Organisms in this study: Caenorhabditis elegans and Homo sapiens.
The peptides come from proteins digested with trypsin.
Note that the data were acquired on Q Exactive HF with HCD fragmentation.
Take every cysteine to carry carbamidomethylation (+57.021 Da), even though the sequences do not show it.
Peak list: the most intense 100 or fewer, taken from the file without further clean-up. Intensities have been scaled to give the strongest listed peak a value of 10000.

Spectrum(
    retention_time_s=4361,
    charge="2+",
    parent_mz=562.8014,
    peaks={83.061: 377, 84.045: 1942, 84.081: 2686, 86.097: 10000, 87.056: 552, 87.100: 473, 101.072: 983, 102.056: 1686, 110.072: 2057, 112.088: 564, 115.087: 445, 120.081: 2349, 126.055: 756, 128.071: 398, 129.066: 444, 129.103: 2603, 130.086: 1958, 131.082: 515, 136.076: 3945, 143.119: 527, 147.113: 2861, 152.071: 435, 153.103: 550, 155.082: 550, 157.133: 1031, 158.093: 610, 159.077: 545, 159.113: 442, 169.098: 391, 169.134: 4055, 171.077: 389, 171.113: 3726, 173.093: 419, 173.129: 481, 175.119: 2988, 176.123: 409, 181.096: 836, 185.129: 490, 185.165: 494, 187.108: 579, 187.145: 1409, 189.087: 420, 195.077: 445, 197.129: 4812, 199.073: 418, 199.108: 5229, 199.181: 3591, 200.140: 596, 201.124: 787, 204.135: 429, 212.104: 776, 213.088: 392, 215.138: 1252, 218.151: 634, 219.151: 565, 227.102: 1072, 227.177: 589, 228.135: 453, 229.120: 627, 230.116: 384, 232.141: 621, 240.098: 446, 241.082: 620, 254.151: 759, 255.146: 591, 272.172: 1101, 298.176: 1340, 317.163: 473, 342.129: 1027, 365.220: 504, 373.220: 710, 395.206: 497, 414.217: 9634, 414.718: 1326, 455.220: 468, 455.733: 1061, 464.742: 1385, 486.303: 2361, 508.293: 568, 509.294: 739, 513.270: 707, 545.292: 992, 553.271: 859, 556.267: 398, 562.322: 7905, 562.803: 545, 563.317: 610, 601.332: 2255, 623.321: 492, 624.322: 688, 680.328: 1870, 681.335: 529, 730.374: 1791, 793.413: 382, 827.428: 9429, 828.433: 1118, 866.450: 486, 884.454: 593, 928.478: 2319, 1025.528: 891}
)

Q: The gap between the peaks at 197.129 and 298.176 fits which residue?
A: The difference is 101.047, which corresponds to threonine (T), residue mass 101.048.

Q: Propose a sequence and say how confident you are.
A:
* VPTPEDITPR (confidence 99%)

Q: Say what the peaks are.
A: y1 +R = 175.119, y2 +P = 272.172, y3 +T = 373.220, y4 +I = 486.303, y5 +D = 601.332, y6 +E = 730.374, y7 +P = 827.428, y7^2 = 414.217, y8 +T = 928.478, y8^2 = 464.742, y9 +P = 1025.528, y9^2 = 513.270, b2 +VP = 197.129, b3 +T = 298.176, y1-NH3 = 158.093, y2-NH3 = 255.146, y8-H2O^2 = 455.733, a2 = 169.134, prec^2 = 562.803, internal-PT-CO = 171.113, internal-PT-H2O = 181.096, internal-IT-CO = 187.145, internal-PT = 199.108, internal-DI-CO = 201.124, internal-IT = 215.138, internal-PE = 227.102, internal-DI = 229.120, internal-PED = 342.129, immonium E-H2O = 84.045, immonium L/I = 86.097, immonium E = 102.056, immonium R-NH3 = 112.088, immonium L/I iso1 = 87.100, y1 iso1 = 176.123, y7^2 iso1 = 414.718, y7 iso1 = 828.433

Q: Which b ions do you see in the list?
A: b2 and b3.

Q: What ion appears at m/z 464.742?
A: The peak at m/z 464.742 is y8^2: the last 8 residues (TPEDITPR), charge 2+.